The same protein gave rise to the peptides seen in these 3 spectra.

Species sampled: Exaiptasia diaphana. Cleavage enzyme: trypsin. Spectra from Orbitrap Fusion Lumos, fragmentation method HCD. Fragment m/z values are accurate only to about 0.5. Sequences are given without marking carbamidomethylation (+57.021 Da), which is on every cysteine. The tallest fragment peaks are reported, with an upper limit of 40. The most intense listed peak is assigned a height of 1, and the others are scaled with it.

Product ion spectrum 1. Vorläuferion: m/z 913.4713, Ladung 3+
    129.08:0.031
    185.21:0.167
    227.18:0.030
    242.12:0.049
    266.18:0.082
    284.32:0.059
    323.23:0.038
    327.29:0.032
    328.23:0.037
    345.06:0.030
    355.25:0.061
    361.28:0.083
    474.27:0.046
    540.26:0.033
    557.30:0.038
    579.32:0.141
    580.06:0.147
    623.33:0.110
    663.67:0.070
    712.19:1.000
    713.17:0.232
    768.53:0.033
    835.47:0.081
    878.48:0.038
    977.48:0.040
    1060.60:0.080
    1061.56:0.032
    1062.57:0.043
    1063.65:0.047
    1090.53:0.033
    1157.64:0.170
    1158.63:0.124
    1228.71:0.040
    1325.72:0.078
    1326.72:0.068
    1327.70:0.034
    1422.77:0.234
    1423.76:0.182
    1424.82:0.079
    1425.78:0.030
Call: LVDNDEYAGIIIPPAPPKPDFDVSR
P(correct): 0.99
Alternative assignments: nothing close
Fragment matches: y3 +VSR at 361.28; y5 +FD at 623.33; y7 +PD at 835.47; y9 +PK at 1060.60; y10 +P at 1157.64; y10++ at 579.32; y11 +A at 1228.71; y12 +P at 1325.72; y12++ at 663.67; y13 +P at 1422.77; y13++ at 712.19; y14++ +I at 768.53; b3 +LVD at 328.23; b5 +ND at 557.30; b9 at 977.48; b10 +I at 1090.53; b5-NH3 at 540.26; a2 at 185.21; a10 at 1062.57; y9 M+1 at 1061.56; y10 M+1 at 1158.63; y12 M+1 at 1326.72; y13 M+1 at 1423.76

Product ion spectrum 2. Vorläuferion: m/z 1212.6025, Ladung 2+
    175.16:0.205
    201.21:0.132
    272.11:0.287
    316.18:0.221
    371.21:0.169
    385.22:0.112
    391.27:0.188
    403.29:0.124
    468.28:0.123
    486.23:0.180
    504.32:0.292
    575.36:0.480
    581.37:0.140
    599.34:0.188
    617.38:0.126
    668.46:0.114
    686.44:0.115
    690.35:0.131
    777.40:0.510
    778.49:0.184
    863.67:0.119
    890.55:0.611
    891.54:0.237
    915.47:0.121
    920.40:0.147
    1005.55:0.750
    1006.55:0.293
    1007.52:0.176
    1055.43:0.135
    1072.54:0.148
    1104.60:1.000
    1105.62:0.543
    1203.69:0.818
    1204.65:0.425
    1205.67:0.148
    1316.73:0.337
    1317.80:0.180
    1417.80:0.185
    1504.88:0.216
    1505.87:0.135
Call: TSTVDLSTDSTLVVDISDALSER
P(correct): 0.99
Alternative assignments: nothing close
Fragment matches: y1 +R at 175.16; y3 +SE at 391.27; y5 +AL at 575.36; y6 +D at 690.35; y7 +S at 777.40; y8 +I at 890.55; y9 +D at 1005.55; y10 +V at 1104.60; y12 +LV at 1316.73; y13 +T at 1417.80; y14 +S at 1504.88; b6 at 617.38; b9 +STD at 920.40; b10 +S at 1007.52; b3-H2O at 272.11; b4-H2O at 371.21; b5-H2O at 486.23; b6-H2O at 599.34; b7-H2O at 686.44; b5 or y4 at 504.32; y7 M+1 at 778.49; y8 M+1 at 891.54; y9 M+1 at 1006.55; y10 M+1 at 1105.62; y12 M+1 at 1317.80; y14 M+1 at 1505.87

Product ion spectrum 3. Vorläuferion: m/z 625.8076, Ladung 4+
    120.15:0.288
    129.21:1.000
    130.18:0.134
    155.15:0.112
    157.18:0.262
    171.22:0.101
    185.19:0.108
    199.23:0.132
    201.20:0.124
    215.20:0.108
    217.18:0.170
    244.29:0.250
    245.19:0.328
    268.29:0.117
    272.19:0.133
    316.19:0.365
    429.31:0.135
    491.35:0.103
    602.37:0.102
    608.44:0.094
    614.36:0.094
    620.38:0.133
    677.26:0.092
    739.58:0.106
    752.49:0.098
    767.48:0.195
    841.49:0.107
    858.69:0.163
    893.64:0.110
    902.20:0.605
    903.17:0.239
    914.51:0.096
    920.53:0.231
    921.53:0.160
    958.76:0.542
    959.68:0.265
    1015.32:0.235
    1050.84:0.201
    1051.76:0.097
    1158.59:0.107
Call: GVDEALLSSQKDVDEFFESEKK
P(correct): 0.99
Alternative assignments: nothing close
Fragment matches: y4 at 491.35; y5 +E at 620.38; y6 +F at 767.48; y7 +F at 914.51; y9 +DE at 1158.59; y15++ at 902.20; y16++ +L at 958.76; y17++ +L at 1015.32; y17+++ at 677.26; y18++ +A at 1050.84; b2 +GV at 157.18; b3 +D at 272.19; y5-H2O at 602.37; a3 at 244.29; a2 or y1-H2O at 129.21; y14++ or b16-H2O++ at 858.69; immonium F at 120.15

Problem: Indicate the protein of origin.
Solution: Sorting nexin (A0A913WNZ4).

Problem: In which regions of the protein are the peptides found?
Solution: TSTVDLSTDSTLVVDISDALSER (18-40), LVDNDEYAGIIIPPAPPKPDFDVSR (77-101), GVDEALLSSQKDVDEFFESEKK (191-212).

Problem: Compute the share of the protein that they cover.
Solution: Coverage: 70 of 402 residues, 17%.